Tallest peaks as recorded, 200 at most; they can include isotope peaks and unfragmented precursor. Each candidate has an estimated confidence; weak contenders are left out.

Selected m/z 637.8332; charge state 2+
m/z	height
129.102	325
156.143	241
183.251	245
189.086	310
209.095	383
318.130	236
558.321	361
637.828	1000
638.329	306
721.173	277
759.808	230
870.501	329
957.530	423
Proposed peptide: TSESPSKPGEKK
P(correct): 0.90
Alternatives: -
Mods: none
Formula: C53H91N15O21
Precursor mass error: +0.4 ppm
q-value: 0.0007
Source protein: Isoform 5 of Calpastatin (CAST, P20810-5)
Organism: Homo sapiens
Observed mass: 1273.652 Da
Stretches of unproven order: T1-S2, P5-K7, P8-K12
Fragment assignments:
prec^2: 637.828
y9: 957.530
y5: 558.321
y8: 870.501
y1-H2O: 129.102
b2: 189.086
prec^2 13C: 638.329
b3: 318.130

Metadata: Source species: Homo sapiens. Recorded for this sample: run type: fraction series; material: kidney cortex biopsy, pooled; fraction: gel slice 07. Proteins were subjected to digestion with trypsin. Spectra from Q Exactive HF.